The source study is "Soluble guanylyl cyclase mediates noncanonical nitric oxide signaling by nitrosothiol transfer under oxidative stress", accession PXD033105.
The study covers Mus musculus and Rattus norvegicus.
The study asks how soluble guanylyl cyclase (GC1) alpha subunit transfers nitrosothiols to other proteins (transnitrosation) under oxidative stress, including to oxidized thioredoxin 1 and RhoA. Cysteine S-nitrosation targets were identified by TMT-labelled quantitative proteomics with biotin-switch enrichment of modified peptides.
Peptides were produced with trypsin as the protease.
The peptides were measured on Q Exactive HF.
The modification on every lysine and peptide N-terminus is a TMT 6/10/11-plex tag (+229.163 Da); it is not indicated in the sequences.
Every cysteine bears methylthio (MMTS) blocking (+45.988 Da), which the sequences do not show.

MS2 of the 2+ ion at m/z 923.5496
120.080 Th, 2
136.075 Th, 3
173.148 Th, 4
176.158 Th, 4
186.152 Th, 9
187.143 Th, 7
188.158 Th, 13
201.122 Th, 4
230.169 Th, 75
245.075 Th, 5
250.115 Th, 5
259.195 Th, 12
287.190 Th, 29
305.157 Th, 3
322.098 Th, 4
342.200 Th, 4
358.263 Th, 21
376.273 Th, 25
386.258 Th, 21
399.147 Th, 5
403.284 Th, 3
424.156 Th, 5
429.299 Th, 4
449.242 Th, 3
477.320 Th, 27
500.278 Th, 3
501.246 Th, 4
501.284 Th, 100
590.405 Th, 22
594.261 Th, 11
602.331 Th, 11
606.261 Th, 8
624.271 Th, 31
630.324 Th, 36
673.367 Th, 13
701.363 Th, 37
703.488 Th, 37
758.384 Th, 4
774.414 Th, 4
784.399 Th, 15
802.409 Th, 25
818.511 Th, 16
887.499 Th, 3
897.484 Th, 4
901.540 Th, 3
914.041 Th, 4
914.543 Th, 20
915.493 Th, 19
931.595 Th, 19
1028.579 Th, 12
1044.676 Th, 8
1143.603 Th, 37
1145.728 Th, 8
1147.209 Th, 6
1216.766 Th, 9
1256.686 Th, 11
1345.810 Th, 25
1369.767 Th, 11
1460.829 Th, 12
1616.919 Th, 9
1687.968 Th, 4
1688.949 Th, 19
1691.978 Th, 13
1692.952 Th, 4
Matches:
1. GVDEATIIDILTK, confident, 99%
Theoretical neutral mass: 1845.0865 Da
Precursor mass error: -1.0 ppm
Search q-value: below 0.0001
Fragment matches:
y1: 376.273
y2: 477.320
y3: 590.405
y4: 703.488
y5: 818.511
y6: 931.595
y7: 1044.676
y8: 1145.728
y9: 1216.766
y10: 1345.810
y11: 1460.829
b1: 287.190
b2: 386.258
b3: 501.284
b4: 630.324
b5: 701.363
b6: 802.409
b7: 915.493
b8: 1028.579
b9: 1143.603
b10: 1256.686
b11: 1369.767
b6-H2O: 784.399
b7-H2O: 897.484
a1: 259.195
a2: 358.263
a4: 602.331
a5: 673.367
a6: 774.414
a7: 887.499
precursor-H2O 2+: 914.543
int(DE): 245.075
int(IID): 342.200
cleaved tag: 230.169